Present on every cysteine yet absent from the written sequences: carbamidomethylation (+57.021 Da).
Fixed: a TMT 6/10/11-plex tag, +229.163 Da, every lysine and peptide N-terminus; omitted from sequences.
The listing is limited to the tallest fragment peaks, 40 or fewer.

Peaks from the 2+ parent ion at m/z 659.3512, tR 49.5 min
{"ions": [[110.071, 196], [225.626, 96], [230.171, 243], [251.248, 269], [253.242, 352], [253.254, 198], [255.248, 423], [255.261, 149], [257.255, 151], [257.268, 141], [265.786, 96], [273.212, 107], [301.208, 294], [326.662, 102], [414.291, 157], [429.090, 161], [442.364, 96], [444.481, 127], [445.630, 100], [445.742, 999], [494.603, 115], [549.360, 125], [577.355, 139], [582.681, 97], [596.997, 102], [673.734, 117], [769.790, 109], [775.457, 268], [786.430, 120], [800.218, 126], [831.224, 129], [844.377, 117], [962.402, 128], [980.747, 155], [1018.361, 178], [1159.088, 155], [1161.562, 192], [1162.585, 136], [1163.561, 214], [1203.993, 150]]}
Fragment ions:
mz,ion
301.208,b1
775.457,b5
230.171,whole tag
110.071,imm(H)
414.291,b2
577.355,b3
549.360,a3
273.212,a1
Leading candidate: ALYPTHACR
Estimated confidence: strong
PTMs: only the fixed ones
Formula: C55[13C]4H93N16[15N]O15S
Monoisotopic mass: 1316.6862 Da
Bond coverage: 4 of 8
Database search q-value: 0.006
From protein: Phenylalanine-4-hydroxylase (A0A3Q2D4E9)
Taxon: Cyprinodon variegatus
Measured neutral mass: 1316.688 Da

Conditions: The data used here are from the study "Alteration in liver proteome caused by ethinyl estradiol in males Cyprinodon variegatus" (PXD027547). The sample analysed here came from Cyprinodon variegatus. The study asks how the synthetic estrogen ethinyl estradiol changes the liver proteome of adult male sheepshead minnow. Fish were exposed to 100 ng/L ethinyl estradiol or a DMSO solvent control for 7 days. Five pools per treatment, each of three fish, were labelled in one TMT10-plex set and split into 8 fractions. The digestion used trypsin. Mass spectrometer used: LTQ Orbitrap Elite.